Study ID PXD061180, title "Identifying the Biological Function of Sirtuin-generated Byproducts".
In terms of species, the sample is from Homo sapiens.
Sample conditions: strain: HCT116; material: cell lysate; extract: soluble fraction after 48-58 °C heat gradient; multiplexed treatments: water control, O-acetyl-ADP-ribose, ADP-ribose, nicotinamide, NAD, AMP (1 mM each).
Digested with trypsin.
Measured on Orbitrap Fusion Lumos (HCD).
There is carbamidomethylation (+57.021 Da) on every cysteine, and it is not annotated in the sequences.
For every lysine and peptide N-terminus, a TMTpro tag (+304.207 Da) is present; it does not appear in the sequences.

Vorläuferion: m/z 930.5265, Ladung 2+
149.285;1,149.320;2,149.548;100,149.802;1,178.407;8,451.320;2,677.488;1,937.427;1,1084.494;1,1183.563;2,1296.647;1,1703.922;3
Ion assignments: 451.32 (y1), 1183.56 (b7), 1084.49 (b6), 1296.65 (b8), 937.43 (b5), 677.49 (y3)
Proposed sequence: EMENEFVLIK (prob. 0.90)
Elemental formula: C72[13C]14H140N14[15N]4O24S | Calculated monoisotopic mass: 1859.0360 Da | Share of listed intensity explained: 7% | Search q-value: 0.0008 | Source protein: Keratin, type II cytoskeletal 8 (KRT8, P05787) | Position in protein: 188-197 | Species: Homo sapiens | Cleavage: one end was not made by the enzyme